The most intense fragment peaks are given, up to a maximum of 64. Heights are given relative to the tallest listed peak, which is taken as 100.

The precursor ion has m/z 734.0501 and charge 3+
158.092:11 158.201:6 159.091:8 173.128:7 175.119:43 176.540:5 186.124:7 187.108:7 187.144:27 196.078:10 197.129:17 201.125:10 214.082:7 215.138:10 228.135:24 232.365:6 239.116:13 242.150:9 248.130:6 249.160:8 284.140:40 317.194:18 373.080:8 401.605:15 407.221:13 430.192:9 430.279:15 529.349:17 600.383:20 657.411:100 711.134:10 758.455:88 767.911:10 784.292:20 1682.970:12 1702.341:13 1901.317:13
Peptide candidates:
1) GKEDPWNSISSGALTGAVLAAR (probable, 90%)
PTMs: none; Elemental formula: C95H154N28O32; Matched intensity: 72%; Backbone bonds with an ion: 9 of 21; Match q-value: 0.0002; Protein match: Mitochondrial import inner membrane translocase subunit Tim17-B (Timm17b, Q9Z0V7); Observed mass: 2199.128 Da; Order not fixed by the main ion series: G1-K2, E3-D4, P5-L14
Peak labels:
y1-NH3: 158.092
Imm-W: 159.091
internal-SI-CO: 173.128
y1: 175.119
b2: 186.124
internal-LT-CO: 187.144
internal-LT-H2O: 197.129
internal-SI: 201.125
internal-LT: 215.138
internal-GAV: 228.135
internal-GAL: 242.150
internal-PW: 284.140
y3: 317.194
b4: 430.192
y4: 430.279
y5: 529.349
y6: 600.383
y7: 657.411
y8: 758.455

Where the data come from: Species of origin: Mus musculus. Experimental condition: material: heart mitochondria; extract: digitonin, BN-PAGE gel slices. The enzyme used for digestion was trypsin. The mass spectrometer used for acquisition was Q Exactive. Note that fragments of known charge are reported as if singly charged.